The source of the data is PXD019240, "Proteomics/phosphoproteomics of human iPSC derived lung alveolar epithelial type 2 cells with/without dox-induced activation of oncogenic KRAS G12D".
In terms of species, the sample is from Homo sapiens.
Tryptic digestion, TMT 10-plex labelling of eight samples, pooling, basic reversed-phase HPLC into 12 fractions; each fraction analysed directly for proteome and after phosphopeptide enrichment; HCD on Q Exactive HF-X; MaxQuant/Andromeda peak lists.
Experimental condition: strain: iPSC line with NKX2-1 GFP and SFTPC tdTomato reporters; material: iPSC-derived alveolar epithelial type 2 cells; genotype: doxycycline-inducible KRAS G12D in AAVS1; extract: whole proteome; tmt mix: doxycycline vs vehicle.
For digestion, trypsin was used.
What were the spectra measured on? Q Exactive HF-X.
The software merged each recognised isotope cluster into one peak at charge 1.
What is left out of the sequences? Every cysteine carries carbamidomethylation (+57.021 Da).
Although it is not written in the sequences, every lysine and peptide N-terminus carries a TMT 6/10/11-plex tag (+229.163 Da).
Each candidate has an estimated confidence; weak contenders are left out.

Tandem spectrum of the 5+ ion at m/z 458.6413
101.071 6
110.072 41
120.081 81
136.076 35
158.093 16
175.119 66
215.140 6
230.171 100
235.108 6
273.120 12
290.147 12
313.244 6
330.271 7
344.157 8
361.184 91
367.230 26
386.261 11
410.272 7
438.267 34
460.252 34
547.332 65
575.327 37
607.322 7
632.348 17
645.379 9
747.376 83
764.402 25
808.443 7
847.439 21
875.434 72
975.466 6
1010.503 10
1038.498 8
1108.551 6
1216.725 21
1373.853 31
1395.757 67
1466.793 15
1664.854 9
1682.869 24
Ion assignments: [(101.071, "immonium Q"), (110.072, "immonium H"), (120.081, "immonium F"), (136.076, "immonium Y"), (158.093, "y1-17"), (175.119, "y1"), (230.171, "tag ion"), (273.120, "y2-17"), (290.147, "y2"), (344.157, "y3-17"), (361.184, "y3"), (367.230, "b1"), (410.272, "a2"), (438.267, "b2"), (460.252, "y4"), (547.332, "a3"), (575.327, "b3"), (607.322, "y5"), (632.348, "b4"), (645.379, "int KATD"), (747.376, "b5"), (847.439, "a6"), (875.434, "b6"), (1010.503, "a7"), (1038.498, "b7"), (1395.757, "b8"), (1466.793, "b9"), (1664.854, "b11-18"), (1682.869, "b11")]
Rank 1: HAHGDQYKATDFVADR 0.99
Modified residues: only the fixed ones
Elemental formula: C95[13C]8H155N27[15N]2O30
Theoretical neutral mass: 2288.1704 Da
Share of listed intensity explained: 88%
Bond coverage: 14 of 15
Protein: Isocitrate dehydrogenase [NADP], mitochondrial (IDH2, P48735)
Protein positions: 173-188
Precursor neutral mass: 2288.170 Da
Order not shown by the fragments: T10-D11